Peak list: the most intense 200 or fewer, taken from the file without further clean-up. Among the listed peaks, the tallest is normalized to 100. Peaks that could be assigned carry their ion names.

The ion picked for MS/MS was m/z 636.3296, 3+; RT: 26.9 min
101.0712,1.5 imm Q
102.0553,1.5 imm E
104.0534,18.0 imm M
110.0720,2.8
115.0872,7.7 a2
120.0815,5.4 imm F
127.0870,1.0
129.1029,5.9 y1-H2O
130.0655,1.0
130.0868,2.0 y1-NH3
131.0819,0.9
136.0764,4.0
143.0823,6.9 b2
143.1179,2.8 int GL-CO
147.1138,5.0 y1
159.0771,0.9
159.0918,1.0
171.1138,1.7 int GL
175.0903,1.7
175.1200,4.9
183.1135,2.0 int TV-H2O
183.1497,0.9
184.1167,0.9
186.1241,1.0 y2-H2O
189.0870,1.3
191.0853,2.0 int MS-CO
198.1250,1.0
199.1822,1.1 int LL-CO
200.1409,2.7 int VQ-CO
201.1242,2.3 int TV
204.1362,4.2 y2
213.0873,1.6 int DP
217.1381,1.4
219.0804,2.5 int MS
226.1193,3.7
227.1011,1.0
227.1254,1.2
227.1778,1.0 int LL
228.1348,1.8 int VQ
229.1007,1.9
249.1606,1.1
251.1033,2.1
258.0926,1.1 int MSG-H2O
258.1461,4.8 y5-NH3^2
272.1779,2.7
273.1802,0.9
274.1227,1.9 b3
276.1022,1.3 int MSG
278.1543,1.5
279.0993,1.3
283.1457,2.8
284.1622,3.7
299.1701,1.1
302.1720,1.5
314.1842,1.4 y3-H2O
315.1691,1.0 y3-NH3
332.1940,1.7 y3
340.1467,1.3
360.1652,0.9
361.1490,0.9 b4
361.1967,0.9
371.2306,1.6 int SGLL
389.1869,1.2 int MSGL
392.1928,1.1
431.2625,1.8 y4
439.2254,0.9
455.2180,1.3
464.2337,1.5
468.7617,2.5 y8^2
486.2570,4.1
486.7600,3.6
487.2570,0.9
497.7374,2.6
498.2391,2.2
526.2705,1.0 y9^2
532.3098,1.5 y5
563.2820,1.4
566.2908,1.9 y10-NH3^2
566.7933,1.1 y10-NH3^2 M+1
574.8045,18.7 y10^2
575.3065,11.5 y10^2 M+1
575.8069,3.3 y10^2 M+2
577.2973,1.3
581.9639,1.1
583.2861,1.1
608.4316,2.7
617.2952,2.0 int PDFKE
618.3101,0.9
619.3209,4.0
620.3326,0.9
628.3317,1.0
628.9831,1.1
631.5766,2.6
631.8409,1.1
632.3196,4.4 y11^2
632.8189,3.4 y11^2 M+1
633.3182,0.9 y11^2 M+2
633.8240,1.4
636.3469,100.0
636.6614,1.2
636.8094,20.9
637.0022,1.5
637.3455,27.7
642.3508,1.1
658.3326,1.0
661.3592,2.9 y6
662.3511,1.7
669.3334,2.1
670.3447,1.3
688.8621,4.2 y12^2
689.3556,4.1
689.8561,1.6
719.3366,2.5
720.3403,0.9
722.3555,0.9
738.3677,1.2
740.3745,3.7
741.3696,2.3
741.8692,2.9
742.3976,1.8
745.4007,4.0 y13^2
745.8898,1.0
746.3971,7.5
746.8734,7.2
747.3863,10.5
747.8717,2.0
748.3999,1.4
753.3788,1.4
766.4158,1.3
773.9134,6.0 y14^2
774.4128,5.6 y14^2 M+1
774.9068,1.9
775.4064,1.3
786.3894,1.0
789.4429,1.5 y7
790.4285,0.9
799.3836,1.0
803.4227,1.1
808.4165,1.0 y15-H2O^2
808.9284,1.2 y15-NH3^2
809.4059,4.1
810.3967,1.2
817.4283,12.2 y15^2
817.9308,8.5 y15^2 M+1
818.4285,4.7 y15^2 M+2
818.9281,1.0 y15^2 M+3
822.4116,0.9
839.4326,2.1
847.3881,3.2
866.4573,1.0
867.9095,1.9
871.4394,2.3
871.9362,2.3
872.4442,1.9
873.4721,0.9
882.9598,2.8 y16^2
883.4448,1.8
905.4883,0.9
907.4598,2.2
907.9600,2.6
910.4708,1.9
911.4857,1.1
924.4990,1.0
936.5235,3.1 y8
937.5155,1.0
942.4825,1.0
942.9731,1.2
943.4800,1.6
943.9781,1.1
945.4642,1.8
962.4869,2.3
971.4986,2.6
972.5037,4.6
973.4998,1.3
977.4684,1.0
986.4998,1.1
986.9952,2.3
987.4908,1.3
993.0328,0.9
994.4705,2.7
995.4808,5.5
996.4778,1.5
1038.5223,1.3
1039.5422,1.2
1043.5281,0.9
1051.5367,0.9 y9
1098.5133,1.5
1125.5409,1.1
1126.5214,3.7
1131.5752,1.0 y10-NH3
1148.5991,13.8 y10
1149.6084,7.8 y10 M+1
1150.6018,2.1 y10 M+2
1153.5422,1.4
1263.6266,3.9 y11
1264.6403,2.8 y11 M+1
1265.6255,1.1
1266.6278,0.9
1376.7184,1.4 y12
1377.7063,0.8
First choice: AAMSGLLDPDFKETVQGK, probability 99%
Formula: C83H135N21O28S
Precursor error: +8.6 ppm
Bond coverage: 16 of 17
Another precursor seems to contribute: TSILPELDQAVAYGHHR [z=3] - y1 = 175.1200, b2 = 189.0870, b3 = 302.1720, y7 = 839.4326, y8 = 910.4708, y9 = 1038.5223

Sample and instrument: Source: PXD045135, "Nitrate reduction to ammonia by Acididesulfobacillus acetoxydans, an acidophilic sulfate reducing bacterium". Sampled organism(s): Acididesulfobacillus acetoxydans. Conditions of this sample: strain: DSM 29876; material: cells; medium: anoxic basal medium with glycerol and yeast extract; time: mid-exponential phase; treatment: nitrate as electron acceptor (20 mM nitrate). Proteolytic enzyme: trypsin. Acquired on Orbitrap Exploris 480 with HCD.